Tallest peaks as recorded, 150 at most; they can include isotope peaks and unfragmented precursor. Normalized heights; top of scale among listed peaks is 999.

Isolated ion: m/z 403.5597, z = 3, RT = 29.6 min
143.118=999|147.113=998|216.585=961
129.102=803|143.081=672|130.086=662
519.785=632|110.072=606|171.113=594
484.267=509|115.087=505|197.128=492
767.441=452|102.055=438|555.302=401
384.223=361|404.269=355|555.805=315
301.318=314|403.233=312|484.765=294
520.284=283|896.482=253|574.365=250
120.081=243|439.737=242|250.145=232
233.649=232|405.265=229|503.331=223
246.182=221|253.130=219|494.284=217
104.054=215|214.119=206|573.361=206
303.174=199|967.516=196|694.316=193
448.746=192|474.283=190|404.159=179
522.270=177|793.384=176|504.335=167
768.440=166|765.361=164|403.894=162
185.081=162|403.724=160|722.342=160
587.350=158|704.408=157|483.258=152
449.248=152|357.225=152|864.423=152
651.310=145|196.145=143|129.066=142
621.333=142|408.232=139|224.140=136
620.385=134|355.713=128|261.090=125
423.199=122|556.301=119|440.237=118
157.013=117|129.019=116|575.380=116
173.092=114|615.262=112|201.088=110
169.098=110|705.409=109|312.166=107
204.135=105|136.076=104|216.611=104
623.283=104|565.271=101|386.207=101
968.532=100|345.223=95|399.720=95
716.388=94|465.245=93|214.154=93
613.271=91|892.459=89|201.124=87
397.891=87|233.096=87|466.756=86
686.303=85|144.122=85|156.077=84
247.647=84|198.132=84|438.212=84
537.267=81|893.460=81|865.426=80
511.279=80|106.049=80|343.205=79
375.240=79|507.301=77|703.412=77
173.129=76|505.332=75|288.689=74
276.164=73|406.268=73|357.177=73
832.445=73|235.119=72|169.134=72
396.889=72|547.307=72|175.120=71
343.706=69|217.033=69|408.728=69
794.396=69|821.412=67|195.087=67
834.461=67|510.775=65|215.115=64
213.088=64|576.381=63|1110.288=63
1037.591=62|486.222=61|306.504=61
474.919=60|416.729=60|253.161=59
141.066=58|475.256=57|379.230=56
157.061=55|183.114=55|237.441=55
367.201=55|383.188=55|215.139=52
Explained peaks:
y1: 147.113
y2: 246.182
y3^2+: 173.129
y5: 573.361
y6^2+: 355.713
y7: 767.441
y7^2+: 384.223
y8: 896.482
y8^2+: 448.746
y9: 967.516
y9^2+: 484.267
y10^2+: 519.785
y11^2+: 555.302
b2: 171.113
b9: 864.423
y1-H2O: 129.102
y1-NH3: 130.086
y8-H2O^2+: 439.737
y10-H2O^2+: 510.775
b3-H2O: 224.140
a2: 143.118
a3: 214.154
internal-AAA: 214.119
internal-EGHV: 423.199
internal-HVEV: 465.245
imm(E): 102.055
imm(H): 110.072
a2 M+1: 144.122
y8-H2O^2+ M+1: 440.237
y8^2+ M+1: 449.248
y9^2+ M+1: 484.765
y10-H2O^2+ M+1: 511.279
y10^2+ M+1: 520.284
y11^2+ M+1: 555.805
y7 M+1: 768.440
b9 M+1: 865.426
Rank 1: VAAAEGHVEVVK
ID confidence: 99%
Alternatives: none found
Modifications: none; Monoisotopic mass: 1207.6561 Da; Intensity explained: 43%; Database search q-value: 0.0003; Protein match: Glutaminase kidney isoform, mitochondrial (Gls, D3Z7P3); Neutral mass: 1207.657 Da; Cleavage: one end was not made by the enzyme; Order not shown by the fragments: V8-E9

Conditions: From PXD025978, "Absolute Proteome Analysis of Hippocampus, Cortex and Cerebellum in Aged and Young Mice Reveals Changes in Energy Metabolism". Sampled organism(s): Mus musculus. Digestion: trypsin. Mass spectrometer Q Exactive HF, fragmentation HCD.